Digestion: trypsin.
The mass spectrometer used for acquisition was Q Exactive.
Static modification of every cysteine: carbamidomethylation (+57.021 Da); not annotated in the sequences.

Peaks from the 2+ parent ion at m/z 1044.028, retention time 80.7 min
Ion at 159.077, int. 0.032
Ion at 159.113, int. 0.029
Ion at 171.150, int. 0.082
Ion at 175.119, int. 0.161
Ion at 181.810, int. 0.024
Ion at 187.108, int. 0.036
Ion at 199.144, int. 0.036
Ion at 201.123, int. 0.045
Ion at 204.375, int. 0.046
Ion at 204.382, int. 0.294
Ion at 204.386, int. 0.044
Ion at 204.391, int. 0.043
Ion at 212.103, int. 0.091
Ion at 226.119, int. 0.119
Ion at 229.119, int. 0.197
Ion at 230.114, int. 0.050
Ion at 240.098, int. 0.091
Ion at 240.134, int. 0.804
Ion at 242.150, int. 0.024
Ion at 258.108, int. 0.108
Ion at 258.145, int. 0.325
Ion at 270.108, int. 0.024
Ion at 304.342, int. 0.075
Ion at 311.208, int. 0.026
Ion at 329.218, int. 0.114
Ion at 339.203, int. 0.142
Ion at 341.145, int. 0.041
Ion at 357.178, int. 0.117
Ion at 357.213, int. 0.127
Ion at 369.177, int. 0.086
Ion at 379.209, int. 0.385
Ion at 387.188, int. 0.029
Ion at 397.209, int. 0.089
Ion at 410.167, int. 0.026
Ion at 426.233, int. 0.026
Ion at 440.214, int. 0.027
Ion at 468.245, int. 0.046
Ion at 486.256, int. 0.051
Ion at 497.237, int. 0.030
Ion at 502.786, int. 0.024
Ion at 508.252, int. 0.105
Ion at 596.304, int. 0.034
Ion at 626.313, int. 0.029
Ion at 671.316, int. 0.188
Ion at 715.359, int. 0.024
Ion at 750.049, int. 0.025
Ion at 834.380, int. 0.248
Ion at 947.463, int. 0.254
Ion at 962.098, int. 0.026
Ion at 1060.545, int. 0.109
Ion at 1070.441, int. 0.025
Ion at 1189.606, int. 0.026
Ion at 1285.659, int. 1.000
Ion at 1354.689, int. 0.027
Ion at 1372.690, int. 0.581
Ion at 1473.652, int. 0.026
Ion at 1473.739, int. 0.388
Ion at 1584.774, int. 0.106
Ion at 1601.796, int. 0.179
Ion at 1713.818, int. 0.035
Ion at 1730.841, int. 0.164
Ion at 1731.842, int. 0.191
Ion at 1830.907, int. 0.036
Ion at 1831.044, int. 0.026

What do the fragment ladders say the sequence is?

Precursor (2+) at m/z 1044.028: neutral mass 2086.041 Da.

From the C-terminus, the y series, with water plus one proton (19.018) as its origin:
y1 175.119: +156.101 = R
y3 379.209: +204.090 = a gap, perhaps F + G
y4 508.252: +129.043 = E
y5 671.316: +163.064 = Y
y6 834.380: +163.064 = Y
y7 947.463: +113.083 = L/I
y8 1060.545: +113.082 = L/I
y10 1285.659: +225.114 = a gap, perhaps P + Q
y11 1372.690: +87.031 = S
y12 1473.739: +101.049 = T
y13 1601.796: +128.057 = Q
y14 1730.841: +129.045 = E
Gap between the last y ion and the whole peptide (MH+): 356.21 = a gap, not read here

b series, reading in from the N-terminus, initial value a proton (1.007):
b2 159.077: +158.070 = a gap, perhaps A + S, or G + T
b3 258.145: +99.068 = V
b4 357.213: +99.068 = V
b5 486.256: +129.043 = E
b7 715.359: +229.103 = a gap, perhaps Q + T

Sequence with mass gaps: [158.070]VVEQTS[225.114]LLYYE[204.090]R. Read L as L or I.

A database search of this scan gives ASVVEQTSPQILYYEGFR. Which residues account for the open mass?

158.070 = AS (calculated 158.069)
225.114 = PQ (calculated 225.111)
204.090 = GF (calculated 204.090)
Peptide mass: 2086.037 Da (calculated).

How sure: high
Fragment matches:
b2	159.077
internal-SV-CO	159.113
internal-VV-CO	171.150
y1	175.119
internal-SV	187.108
internal-VV	199.144
internal-VE-CO	201.123
internal-QT-H2O	212.103
internal-PQ	226.119
internal-VE	229.119
internal-QT	230.114
internal-EQ-H2O	240.098
b3-H2O	240.134
internal-QI	242.150
internal-EQ	258.108
b3	258.145
a4	329.218
b4-H2O	339.203
internal-VEQ	357.178
b4	357.213
y3	379.209
internal-SPQI	426.233
b5-H2O	468.245
b5	486.256
y4	508.252
b6-H2O	596.304
y5	671.316
b7	715.359
y6	834.380
y7	947.463
y8	1060.545
y10	1285.659
y11-H2O	1354.689
y11	1372.690
y12	1473.739
y13-NH3	1584.774
y13	1601.796
y14-NH3	1713.818
y14	1730.841
y14 13C	1731.842